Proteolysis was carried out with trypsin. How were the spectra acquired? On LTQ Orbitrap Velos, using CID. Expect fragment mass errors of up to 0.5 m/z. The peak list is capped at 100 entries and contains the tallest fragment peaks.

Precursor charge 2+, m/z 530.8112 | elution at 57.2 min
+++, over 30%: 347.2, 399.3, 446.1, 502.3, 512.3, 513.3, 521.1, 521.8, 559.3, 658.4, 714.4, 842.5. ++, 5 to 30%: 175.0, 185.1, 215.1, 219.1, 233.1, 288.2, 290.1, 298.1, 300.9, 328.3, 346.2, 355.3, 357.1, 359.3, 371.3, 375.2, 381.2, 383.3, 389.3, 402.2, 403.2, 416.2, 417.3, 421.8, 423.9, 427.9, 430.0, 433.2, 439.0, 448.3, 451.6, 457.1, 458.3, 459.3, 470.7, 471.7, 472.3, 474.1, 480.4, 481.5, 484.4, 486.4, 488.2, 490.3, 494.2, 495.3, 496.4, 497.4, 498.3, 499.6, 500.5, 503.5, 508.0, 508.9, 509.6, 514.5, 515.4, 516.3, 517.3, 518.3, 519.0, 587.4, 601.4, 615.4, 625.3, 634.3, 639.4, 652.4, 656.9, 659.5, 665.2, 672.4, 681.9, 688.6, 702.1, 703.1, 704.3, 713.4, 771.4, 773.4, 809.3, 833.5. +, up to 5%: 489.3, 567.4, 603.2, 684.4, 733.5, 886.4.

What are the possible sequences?
FAALVIVGDR
Confidence: high, 99%

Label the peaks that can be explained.
y(1): 175.0
y(3): 347.2
y(4): 446.1
y(5): 559.3
y(6): 658.4
y(8): 842.5
b(2): 219.1
b(4): 403.2
b(5): 502.3
b(6): 615.4
b(7): 714.4
b(9): 886.4
a(4): 375.2
a(6): 587.4
y(2) or b(3): 290.1
y(7) or b(8): 771.4
p-H2O^2+: 521.8
b(5) M+1: 503.5
y(6) M+1: 659.5

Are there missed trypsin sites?
There are none.

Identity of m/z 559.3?
For m/z 559.3, the assignment is y(5): the last 5 residues (IVGDR), charge 1+.

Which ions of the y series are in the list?
y1, y3, y4, y5, y6 and y8.